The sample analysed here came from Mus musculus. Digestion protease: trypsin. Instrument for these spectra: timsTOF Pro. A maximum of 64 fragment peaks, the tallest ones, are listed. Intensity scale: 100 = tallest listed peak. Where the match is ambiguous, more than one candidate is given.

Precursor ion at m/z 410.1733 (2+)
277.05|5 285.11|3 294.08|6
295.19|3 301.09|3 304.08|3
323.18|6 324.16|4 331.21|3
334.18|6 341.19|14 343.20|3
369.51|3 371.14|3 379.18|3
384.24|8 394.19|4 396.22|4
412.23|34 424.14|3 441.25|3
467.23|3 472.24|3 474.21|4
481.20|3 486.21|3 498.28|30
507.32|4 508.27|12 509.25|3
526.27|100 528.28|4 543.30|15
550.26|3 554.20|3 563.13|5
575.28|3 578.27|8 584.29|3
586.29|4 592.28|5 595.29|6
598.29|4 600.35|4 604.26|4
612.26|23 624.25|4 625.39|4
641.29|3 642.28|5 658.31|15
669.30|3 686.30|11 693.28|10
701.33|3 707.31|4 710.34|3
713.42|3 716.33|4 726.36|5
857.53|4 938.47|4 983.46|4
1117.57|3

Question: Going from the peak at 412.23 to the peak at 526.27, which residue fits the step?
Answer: Peak-to-peak difference 114.04; matches asparagine (N), residue mass 114.04.

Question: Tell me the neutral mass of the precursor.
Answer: Subtract 1.00728 from the m/z and multiply the result by 2: 818.332 Da.

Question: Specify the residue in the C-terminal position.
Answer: Aspartate, D.

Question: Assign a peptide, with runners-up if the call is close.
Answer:
#1 RPSANC[+57.0215]D	90%

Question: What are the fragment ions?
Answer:
* 294.08 = y2
* 323.18 = b3-H2O
* 341.19 = b3
* 384.24 = a4
* 412.23 = b4
* 498.28 = a5
* 508.27 = b5-H2O
* 509.25 = b5-NH3
* 526.27 = b5
* 658.31 = a6
* 686.30 = b6

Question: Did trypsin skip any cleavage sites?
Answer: No, none.

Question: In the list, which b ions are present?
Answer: b3, b4, b5 and b6.

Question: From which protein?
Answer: Glutamine synthetase (Glul, P15105), residues 341 to 347 (not unique: other genes encoding it, 1).